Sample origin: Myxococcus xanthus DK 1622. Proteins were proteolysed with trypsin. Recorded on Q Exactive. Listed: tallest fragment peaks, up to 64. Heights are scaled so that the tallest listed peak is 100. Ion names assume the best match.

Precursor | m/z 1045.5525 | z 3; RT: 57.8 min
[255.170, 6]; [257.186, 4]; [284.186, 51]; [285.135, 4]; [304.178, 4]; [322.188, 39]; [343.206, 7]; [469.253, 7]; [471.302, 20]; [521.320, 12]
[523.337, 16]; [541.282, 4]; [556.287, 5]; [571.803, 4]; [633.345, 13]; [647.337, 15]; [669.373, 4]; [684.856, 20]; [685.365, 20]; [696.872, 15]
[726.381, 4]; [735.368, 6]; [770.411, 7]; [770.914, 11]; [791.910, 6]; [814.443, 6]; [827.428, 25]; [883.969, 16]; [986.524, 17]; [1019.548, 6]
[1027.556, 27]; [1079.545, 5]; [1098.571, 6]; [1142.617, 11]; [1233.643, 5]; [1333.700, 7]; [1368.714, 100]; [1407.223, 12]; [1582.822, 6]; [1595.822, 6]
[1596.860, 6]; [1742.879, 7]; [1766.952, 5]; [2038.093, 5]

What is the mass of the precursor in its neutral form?
Using (m/z − 1.00728) × 3, the mass is 3133.636 Da.

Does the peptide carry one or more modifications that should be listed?
The answer is no.

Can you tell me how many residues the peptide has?
A total of 29 residues.

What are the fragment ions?
285.135,int HF
304.178,b3-H2O
322.188,b3
343.206,y3
469.253,b4
471.302,y4
556.287,b5
571.803,y11²⁺
647.337,b12²⁺
669.373,b6
684.856,y13²⁺
696.872,b13²⁺
726.381,b7
770.411,b14²⁺
770.914,b14²⁺+i
814.443,y7
827.428,b15²⁺
883.969,b16²⁺
986.524,y9
1019.548,y19²⁺
1079.545,b10-H2O
1142.617,y11
1233.643,y23²⁺
1333.700,y25²⁺
1368.714,y13
1407.223,y26²⁺
1595.822,y15
1742.879,y16
1766.952,b16
2038.093,y19

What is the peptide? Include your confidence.
AIHFSLGFSHPVVFNLPEGVTAEVDKAPR
Certainty: 0.99
Other contenders: none

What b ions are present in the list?
b3, b4, b5, b6, b7, b12, b13, b14, b15 and b16.

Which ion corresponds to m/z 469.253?
At m/z 469.253: b4, corresponding to the first 4 residues (AIHF), charge 1+.

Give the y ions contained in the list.
y3, y4, y7, y9, y11, y13, y15, y16, y19, y23, y25 and y26.